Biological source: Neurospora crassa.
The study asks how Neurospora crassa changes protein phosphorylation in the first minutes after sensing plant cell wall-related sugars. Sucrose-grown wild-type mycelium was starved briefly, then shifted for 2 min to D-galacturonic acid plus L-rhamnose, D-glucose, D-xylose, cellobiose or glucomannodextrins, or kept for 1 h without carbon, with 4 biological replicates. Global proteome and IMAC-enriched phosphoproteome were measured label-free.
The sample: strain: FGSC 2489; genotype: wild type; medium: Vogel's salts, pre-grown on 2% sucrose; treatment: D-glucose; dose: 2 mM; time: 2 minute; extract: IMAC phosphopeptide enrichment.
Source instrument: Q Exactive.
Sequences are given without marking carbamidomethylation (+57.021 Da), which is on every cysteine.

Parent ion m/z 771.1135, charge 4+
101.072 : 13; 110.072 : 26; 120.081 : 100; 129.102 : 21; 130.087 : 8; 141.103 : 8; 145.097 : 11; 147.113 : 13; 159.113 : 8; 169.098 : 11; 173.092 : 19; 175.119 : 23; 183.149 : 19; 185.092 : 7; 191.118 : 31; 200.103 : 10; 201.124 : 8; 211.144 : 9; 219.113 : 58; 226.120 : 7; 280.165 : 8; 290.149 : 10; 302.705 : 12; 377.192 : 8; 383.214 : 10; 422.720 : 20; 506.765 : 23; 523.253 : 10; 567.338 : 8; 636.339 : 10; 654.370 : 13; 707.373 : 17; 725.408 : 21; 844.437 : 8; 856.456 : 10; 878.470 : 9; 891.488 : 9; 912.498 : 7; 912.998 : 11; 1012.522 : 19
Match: no confident match